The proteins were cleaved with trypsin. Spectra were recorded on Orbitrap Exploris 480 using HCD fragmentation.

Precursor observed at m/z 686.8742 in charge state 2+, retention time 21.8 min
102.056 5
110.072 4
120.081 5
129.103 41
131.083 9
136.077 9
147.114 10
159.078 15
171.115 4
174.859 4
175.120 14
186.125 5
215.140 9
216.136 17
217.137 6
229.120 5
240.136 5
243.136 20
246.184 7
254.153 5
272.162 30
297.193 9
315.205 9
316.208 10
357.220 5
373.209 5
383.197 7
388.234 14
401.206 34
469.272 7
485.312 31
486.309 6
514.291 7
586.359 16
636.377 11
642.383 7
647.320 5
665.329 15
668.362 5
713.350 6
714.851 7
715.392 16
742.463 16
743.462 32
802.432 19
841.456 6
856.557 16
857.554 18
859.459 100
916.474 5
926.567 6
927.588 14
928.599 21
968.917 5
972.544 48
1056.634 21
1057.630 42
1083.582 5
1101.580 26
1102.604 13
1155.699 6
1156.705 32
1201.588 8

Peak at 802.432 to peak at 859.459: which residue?
Peak-to-peak difference 57.027; matches glycine (G), residue mass 57.021.

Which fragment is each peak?
ion	m/z
imm(E)	102.056
y1-H2O+	129.103
a2+	131.083
y1+	147.114
b2+	159.078
internal LG	171.115
internal LE-CO	215.140
internal PAA	240.136
internal LE	243.136
y2+	246.184
b3-H2O+	254.153
b3+	272.162
a4+	373.209
b4-H2O+	383.197
b4+	401.206
y5+	485.312
b5+	514.291
y6+	586.359
y8+	802.432
y9+	859.459
y10+	972.544
y11-H2O+	1083.582
y11+	1101.580

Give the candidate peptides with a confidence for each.
SALELGSETPAAVK (prob. 99%)

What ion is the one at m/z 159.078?
m/z 159.078 is assigned as b2+, that is, the first 2 residues (SA), charge 1+.

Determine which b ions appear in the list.
b2, b3, b4 and b5.

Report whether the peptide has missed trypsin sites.
There are none.